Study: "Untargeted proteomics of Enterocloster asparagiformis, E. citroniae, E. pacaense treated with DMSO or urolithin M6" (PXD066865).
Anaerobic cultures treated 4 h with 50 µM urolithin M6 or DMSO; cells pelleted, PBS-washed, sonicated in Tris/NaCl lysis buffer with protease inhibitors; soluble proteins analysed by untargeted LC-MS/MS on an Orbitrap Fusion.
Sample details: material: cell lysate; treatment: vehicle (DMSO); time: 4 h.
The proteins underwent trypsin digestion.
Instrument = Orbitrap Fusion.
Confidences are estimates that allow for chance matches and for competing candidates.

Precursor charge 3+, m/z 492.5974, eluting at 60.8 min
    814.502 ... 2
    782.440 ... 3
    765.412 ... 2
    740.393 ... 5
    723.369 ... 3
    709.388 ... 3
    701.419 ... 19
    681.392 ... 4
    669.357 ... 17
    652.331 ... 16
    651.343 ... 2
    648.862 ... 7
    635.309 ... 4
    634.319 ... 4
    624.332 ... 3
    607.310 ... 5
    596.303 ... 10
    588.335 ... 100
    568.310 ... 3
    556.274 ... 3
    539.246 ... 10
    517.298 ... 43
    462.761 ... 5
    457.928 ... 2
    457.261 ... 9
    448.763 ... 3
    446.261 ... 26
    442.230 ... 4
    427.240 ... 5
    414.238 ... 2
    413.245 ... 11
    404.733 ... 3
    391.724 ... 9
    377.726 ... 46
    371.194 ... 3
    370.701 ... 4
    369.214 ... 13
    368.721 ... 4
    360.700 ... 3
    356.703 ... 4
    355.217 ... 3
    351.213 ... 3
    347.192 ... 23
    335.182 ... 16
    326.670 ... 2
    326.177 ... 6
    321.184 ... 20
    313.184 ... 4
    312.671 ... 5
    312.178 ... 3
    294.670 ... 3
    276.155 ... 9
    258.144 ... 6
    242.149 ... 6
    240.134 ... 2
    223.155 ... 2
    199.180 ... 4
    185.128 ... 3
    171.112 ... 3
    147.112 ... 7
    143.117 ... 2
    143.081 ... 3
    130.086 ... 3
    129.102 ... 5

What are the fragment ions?
y1 = 147.112; y2 = 276.155; y3 = 347.192; y4 = 446.261; y5 = 517.298; y6 = 588.335; y6^2 = 294.670; y7 = 701.419; y7^2 = 351.213; y8 = 814.502; y1-H2O = 129.102; y1-NH3 = 130.086; y2-H2O = 258.144; int. AA = 143.081; int. AV-CO = 143.117; int. AV = 171.112; int. IA = 185.128; int. AAV = 242.149; int. AAVA = 313.184; int. AVAE = 371.194

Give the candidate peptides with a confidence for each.
(ac)-M(ox)NKTELIAAVAEK
Confidence: 0.95
Next best: -

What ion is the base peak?
The identity of the m/z 588.335 peak is y6: the last 6 residues (AAVAEK), charge 1+.

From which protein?
DNA-binding protein HU-beta (ABID13_002182, A0A3E2V3P2, Enterocloster citroniae), residues 1 to 13 (shared; other genes: 2).

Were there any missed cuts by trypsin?
1 missed, following K3.